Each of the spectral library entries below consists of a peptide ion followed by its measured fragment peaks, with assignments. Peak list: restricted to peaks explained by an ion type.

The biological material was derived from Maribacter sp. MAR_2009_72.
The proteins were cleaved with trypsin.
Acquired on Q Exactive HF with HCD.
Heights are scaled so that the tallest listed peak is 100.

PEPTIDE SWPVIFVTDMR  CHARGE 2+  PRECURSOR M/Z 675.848
881.455 [100] [y7]
197.129 [87] [internal-PV]
1077.576 [83] [y9]
768.371 [80] [y6]
169.134 [79] [internal-PV-CO]
306.160 [68] [y2]
246.124 [59] [a2]
274.119 [42] [b2]
621.302 [26] [y5]
310.213 [26] [internal-PVI]
980.524 [24] [y8]
120.081 [19] [imm F]
522.235 [13] [y4]
175.119 [12] [y1]
539.292 [11] [y9²⁺]
457.283 [9] [internal-PVIF]
371.173 [7] [b3]
185.164 [6] [internal-VI-CO]
159.091 [6] [imm W]
201.124 [5] [internal-VT]
421.186 [4] [y3]
261.159 [4] [internal-IF]
233.164 [4] [internal-IF-CO]
452.230 [4] [b4-H2O]
213.160 [3] [internal-VI]
173.129 [3] [internal-VT-CO]
104.053 [3] [imm M]
505.208 [3] [y4-NH3]
556.347 [3] [internal-PVIFV]
Chance of being right: 99%

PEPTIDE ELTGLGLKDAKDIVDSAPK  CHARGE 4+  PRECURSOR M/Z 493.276
244.166 [100] [y2]
517.261 [49] [y5]
616.329 [49] [y6]
729.409 [48] [y7]
402.235 [48] [y4]
215.139 [46] [a2]
844.438 [40] [y8]
728.904 [33] [y14²⁺]
576.654 [22] [y17³⁺]
147.113 [22] [y1]
542.976 [22] [y16³⁺]
522.290 [19] [y10²⁺]
225.124 [17] [b2-H2O]
326.172 [16] [b3-H2O]
226.156 [16] [y2-H2O]
243.134 [14] [b2]
486.271 [12] [y14³⁺]
383.194 [8] [b4-H2O]
315.204 [8] [y3]
315.166 [8] [internal-KDA]
Chance of being right: 99%

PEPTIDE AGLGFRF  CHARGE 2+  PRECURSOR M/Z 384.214
86.097 [100] [imm L/I]
120.081 [52] [imm F]
526.278 [42] [y4]
143.118 [9] [internal-GL-CO]
129.066 [7] [b2]
639.357 [6] [y5]
101.072 [5] [a2]
469.254 [5] [y3]
696.386 [3] [y6]
322.188 [3] [y2]
171.113 [3] [internal-GL]
Chance of being right: 99%

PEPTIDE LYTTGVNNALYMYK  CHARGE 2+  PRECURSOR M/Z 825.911
136.076 [100] [imm Y]
249.160 [87] [a2]
1016.485 [46] [y8]
277.155 [44] [b2]
1172.578 [43] [y10]
604.279 [39] [y4]
129.102 [32] [y1-H2O]
147.113 [30] [y1]
310.175 [30] [y2]
1273.632 [28] [y11]
1374.665 [28] [y12]
441.215 [25] [y3]
717.356 [19] [y5]
902.438 [18] [y7]
130.087 [17] [y1-NH3]
788.394 [16] [y6]
1115.558 [14] [y9]
461.240 [10] [b4-H2O]
360.191 [10] [b3-H2O]
258.145 [10] [internal-TGV]
Chance of being right: 99%

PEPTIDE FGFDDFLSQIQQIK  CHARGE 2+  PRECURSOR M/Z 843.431
120.081 [100] [imm F]
957.573 [43] [y8]
205.097 [23] [b2]
1104.642 [21] [y9]
378.130 [20] [internal-FDD]
516.316 [19] [y4]
467.192 [18] [b4]
629.399 [17] [y5]
1219.670 [17] [y10]
499.289 [16] [y4-NH3]
147.113 [15] [y1]
1334.699 [15] [y11]
263.103 [14] [internal-FD]
757.460 [13] [y6]
582.219 [13] [b5]
129.102 [13] [y1-H2O]
388.256 [13] [y3]
177.102 [13] [a2]
371.230 [12] [y3-NH3]
130.086 [11] [y1-NH3]
260.197 [10] [y2]
564.207 [9] [b5-H2O]
435.149 [9] [internal-GFDD]
235.108 [8] [internal-FD-CO]
320.124 [8] [internal-GFD]
242.150 [8] [internal-QI]
216.098 [7] [internal-SQ]
827.469 [6] [y7-NH3]
329.183 [6] [internal-LSQ]
740.434 [6] [y6-NH3]
376.186 [5] [internal-DFL]
233.165 [5] [internal-FL-CO]
261.159 [5] [internal-FL]
257.124 [5] [internal-QQ]
491.212 [4] [internal-DDFL]
554.224 [4] [a5]
201.124 [4] [internal-LS]
Chance of being right: 99%